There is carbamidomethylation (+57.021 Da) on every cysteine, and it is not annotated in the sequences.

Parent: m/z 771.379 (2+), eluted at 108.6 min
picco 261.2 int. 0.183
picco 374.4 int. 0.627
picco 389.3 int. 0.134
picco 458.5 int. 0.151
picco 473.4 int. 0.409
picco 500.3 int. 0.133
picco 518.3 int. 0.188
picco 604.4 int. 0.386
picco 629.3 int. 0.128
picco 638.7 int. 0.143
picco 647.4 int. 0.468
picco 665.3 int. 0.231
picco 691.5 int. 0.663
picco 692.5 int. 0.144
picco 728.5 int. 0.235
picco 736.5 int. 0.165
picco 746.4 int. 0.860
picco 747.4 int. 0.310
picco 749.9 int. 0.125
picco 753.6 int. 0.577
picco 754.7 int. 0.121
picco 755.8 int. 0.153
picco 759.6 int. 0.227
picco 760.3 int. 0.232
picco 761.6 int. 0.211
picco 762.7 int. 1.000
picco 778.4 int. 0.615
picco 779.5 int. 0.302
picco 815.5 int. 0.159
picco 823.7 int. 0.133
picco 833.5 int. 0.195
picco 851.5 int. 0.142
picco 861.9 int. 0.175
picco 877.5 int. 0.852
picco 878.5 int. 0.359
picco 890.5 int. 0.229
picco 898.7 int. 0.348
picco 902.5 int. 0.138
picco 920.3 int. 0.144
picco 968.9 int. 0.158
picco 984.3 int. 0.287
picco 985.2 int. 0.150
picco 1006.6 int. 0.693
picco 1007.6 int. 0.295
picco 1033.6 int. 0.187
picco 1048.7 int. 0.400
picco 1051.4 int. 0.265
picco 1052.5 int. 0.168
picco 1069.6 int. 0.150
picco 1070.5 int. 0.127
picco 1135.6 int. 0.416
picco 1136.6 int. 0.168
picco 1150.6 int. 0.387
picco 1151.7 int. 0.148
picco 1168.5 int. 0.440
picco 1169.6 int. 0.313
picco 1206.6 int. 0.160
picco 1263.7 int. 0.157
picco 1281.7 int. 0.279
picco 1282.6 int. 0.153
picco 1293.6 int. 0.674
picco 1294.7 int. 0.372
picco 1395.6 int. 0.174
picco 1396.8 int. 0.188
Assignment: TFSAEEVSSMVLNK
Posterior probability: 0.99
Modifications: none | Matched intensity: 65% | Bonds covered: 12 of 13 | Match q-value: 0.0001 | Residues whose order the peaks leave open: T1-F2
Ions assigned:
  762.7 prec-18(2+)
  877.5 y8
  1006.6 y9
  1293.6 y12
  691.5 y6
  374.4 y3
  778.4 y7
  647.4 y12(2+) or b6-18
  1168.5 b11
  1135.6 y10
  473.4 y4
  1150.6 b11-18
  604.4 y5
  1294.7 y12+i
  878.5 y8+i
  1169.6 b11+i
  779.5 y7+i
  1007.6 y9+i
  1281.7 b12
  665.3 b6
  833.5 b8-18
  1396.8 b13+i
  518.3 b5-18
  261.2 y2
  1395.6 b13
  1136.6 y10+i
  1206.6 y11
  1263.7 b12-18
  1282.6 b12+i
  1069.6 b10
  1151.7 b11-18+i
  692.5 y6+i
  920.3 b9-18
  851.5 b8
  389.3 b4-18
  1070.5 b10+i

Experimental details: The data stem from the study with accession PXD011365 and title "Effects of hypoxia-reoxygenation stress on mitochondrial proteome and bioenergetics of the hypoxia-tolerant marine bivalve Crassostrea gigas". Derived from Magallana gigas. Conditions of this sample: material: gill mitochondria; extract: phosphoprotein-enriched mitochondrial proteins. Enzyme used for proteolysis: trypsin. Fragmentation used: CID. Expect fragment mass errors of up to 0.5 m/z.